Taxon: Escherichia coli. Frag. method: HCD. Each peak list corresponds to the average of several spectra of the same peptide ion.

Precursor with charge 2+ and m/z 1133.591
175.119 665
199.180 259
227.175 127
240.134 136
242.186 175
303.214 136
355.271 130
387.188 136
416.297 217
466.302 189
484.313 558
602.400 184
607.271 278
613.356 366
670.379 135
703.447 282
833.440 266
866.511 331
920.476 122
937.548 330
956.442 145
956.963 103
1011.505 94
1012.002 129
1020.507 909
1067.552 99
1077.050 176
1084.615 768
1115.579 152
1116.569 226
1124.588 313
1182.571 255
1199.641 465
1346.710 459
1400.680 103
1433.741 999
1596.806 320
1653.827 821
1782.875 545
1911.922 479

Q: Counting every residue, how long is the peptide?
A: The peptide has 19 residues.

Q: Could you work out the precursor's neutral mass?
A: Multiplying (m/z − 1.00728) by 2 gives a neutral mass of 2265.167 Da.

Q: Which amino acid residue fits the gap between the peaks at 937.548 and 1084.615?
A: For a gap of 147.067, the match is phenylalanine (F), with residue mass 147.068.

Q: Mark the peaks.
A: 175.119 y1 | 199.180 a2 | 227.175 b2 | 242.186 int. LK | 303.214 y2 | 355.271 b3 | 387.188 int. KEE | 416.297 y3 | 466.302 b4-H2O | 484.313 b4 | 602.400 y5 | 613.356 b5 | 670.379 b6 | 703.447 y6 | 833.440 b7 | 866.511 y7 | 920.476 b8 | 937.548 y8 | 1011.505 y17-H2O²⁺ | 1012.002 y17-NH3²⁺ | 1020.507 y17²⁺ | 1077.050 y18²⁺ | 1084.615 y9 | 1124.588 p-H2O²⁺ | 1182.571 b10 | 1199.641 y10 | 1346.710 y11 | 1400.680 b12 | 1433.741 y12 | 1596.806 y13 | 1653.827 y14 | 1782.875 y15 | 1911.922 y16

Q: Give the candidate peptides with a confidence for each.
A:
1) LLKEEGYSFDFAYTSVLKR (confidence 99%)

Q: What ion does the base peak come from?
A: The peak at m/z 1433.741 is assigned to y12, which represents the last 12 residues (SFDFAYTSVLKR), charge 1+.

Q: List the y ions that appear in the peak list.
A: y1, y2, y3, y5, y6, y7, y8, y9, y10, y11, y12, y13, y14, y15, y16, y17 and y18.

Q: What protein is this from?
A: 2,3-bisphosphoglycerate-dependent phosphoglycerate mutase (gpmA, P62707), residues 44 to 62.